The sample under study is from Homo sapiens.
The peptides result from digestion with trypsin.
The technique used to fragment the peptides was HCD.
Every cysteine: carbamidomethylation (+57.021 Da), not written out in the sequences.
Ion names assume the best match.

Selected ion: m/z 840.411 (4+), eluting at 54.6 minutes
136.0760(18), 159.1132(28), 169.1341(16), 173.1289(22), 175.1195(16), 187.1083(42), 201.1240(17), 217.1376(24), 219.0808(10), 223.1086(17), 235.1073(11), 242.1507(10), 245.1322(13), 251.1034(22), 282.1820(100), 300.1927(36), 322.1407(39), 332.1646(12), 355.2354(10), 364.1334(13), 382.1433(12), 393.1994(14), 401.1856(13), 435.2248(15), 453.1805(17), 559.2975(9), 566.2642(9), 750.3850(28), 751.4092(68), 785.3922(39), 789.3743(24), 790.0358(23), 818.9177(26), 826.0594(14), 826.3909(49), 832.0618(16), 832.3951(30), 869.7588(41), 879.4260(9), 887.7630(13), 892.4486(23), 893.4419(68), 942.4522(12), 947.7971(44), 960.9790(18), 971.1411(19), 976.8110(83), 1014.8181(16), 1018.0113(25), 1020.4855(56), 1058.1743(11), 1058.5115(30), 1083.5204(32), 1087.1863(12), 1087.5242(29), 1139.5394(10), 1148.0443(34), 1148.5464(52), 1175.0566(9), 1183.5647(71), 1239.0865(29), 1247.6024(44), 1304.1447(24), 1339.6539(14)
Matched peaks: y1 +R at 175.1195, y6 at 751.4092, y12²⁺ at 750.3850, y13²⁺ +H at 818.9177, y14²⁺ +F at 892.4486, y15²⁺ +H at 960.9790, y16²⁺ +N at 1018.0113, y17²⁺ +M at 1083.5204, y18²⁺ +E at 1148.0443, y19²⁺ +A at 1183.5647, y19³⁺ at 789.3743, y20²⁺ +Q at 1247.6024, y20³⁺ at 832.0618, y21²⁺ +L at 1304.1447, y21³⁺ at 869.7588, y22²⁺ +A at 1339.6539, y22³⁺ at 893.4419, y23³⁺ +Y at 947.7971, y24³⁺ +S at 976.8110, y25³⁺ +M at 1020.4855, y26³⁺ +I at 1058.1743, y27³⁺ +S at 1087.1863, b2 +VS at 187.1083, b3 +I at 300.1927, y18-NH3²⁺ at 1139.5394, y19-NH3²⁺ at 1175.0566, y20-NH3²⁺ at 1239.0865, b3-H2O at 282.1820, a2 at 159.1132, internal SI-CO at 173.1289, internal SI at 201.1240, internal IM-CO at 217.1376, internal MS at 219.0808, internal SY-CO at 223.1086, internal YA at 235.1073, internal LQ at 242.1507, internal IM at 245.1322, internal SY at 251.1034, internal SYA at 322.1407, internal SIM at 332.1646, internal MSY-H2O at 364.1334, internal MSY at 382.1433, internal SYAL at 435.2248, internal MSYA at 453.1805, imm(Y) at 136.0760, y20³⁺ isotope at 832.3951, y26³⁺ isotope at 1058.5115, y27³⁺ isotope at 1087.5242, y18²⁺ isotope at 1148.5464
Best match: VSIMSYALQAEMNHFHSNRIYDYNSVIR
Match probability: 0.99
Modifications: none | Elemental formula: C148H224N42O44S2 | Matched intensity: 84% | Backbone bonds with an ion: 18 of 27 | Protein: Sorting nexin-9 (SNX9, Q9Y5X1) | Protein positions: 541-568 | Protein's organism: Homo sapiens | Order not shown by the fragments: S17-D22, Y23-I27